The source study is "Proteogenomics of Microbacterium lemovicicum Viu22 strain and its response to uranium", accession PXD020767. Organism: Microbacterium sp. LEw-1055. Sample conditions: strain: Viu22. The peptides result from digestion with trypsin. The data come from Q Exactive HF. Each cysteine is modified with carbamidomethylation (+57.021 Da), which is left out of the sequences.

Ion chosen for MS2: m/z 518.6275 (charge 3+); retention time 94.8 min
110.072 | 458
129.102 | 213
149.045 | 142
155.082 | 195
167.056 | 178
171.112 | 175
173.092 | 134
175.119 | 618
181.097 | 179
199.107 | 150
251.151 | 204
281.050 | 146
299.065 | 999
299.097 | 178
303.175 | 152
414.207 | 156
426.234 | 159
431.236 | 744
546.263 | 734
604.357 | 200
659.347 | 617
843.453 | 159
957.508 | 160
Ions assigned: 175.12 y(1) +R | 303.18 y(3) +GA | 431.24 y(4) +Q | 546.26 y(5) +D | 659.35 y(6) +I | 957.51 y(9) +NAL | 173.09 b(2) +AT | 414.21 y(4)-NH3 | 155.08 b(2)-H2O | 171.11 internal PT-CO | 181.10 internal PT-H2O | 199.11 internal PT | 426.23 internal PTLN
Interpretation: ATLPTLNALIDQGAR, firm
Mods: none; Chemical formula: C67H116N20O22; Monoisotopic mass: 1552.8573 Da; Backbone bonds with an ion: 7 of 14; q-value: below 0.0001